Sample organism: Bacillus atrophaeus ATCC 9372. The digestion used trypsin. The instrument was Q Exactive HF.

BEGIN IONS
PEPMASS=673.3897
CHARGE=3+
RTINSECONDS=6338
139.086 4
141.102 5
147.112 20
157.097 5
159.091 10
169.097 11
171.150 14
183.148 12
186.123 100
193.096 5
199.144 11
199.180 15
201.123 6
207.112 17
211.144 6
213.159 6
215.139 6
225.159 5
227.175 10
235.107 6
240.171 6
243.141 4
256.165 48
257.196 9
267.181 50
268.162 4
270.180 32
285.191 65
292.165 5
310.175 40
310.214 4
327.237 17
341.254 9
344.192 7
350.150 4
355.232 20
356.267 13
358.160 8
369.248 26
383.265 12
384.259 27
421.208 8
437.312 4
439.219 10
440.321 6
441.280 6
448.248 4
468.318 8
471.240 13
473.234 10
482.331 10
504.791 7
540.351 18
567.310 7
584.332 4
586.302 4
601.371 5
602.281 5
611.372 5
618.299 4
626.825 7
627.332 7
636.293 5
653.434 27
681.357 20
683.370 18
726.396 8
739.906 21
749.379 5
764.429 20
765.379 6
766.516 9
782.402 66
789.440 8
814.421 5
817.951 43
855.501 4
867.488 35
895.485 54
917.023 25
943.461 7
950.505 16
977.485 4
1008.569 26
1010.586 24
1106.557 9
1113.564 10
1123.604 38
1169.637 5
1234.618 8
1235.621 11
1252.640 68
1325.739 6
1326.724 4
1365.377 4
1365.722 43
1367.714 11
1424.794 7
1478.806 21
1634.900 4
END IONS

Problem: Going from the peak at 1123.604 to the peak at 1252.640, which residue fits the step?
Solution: The interval measures 129.036 and matches glutamate (E), residue mass 129.043.

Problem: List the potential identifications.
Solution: GKVVGVLIEDLLTNKEYK - 99%

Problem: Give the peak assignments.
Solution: {"147.11": "y(1)", "310.18": "y(2)", "439.22": "y(3)", "567.31": "y(4)", "681.36": "y(5)", "782.40": "y(6)", "895.49": "y(7)", "448.25": "y(7)^2", "1008.57": "y(8)", "504.79": "y(8)^2", "1123.60": "y(9)", "1252.64": "y(10)", "626.83": "y(10)^2", "1365.72": "y(11)", "683.37": "y(11)^2", "1478.81": "y(12)", "739.91": "y(12)^2", "789.44": "y(13)^2", "1634.90": "y(14)", "817.95": "y(14)^2", "867.49": "y(15)^2", "917.02": "y(16)^2", "186.12": "b(2)", "285.19": "b(3)", "384.26": "b(4)", "441.28": "b(5)", "540.35": "b(6)", "653.43": "b(7)", "766.52": "b(8)", "1010.59": "b(10)", "292.17": "y(2)-H2O", "421.21": "y(3)-H2O", "765.38": "y(6)-NH3", "1234.62": "y(10)-H2O", "1235.62": "y(10)-NH3", "169.10": "b(2)-NH3", "267.18": "b(3)-H2O", "268.16": "b(3)-NH3", "257.20": "a(3)", "356.27": "a(4)", "157.10": "int. VG", "171.15": "int. VV-CO", "199.14": "int. VV", "199.18": "int. LI-CO", "213.16": "int. VL", "215.14": "int. LT", "227.18": "int. LI", "256.17": "int. VVG", "270.18": "int. GVL", "327.24": "int. KVV", "344.19": "int. TNK", "355.23": "int. VVGV", "358.16": "int. IED", "369.25": "int. VGVL", "383.27": "int. GVLI", "471.24": "int. LIED", "473.23": "int. TNKE", "627.33": "y(10)^2 iso1"}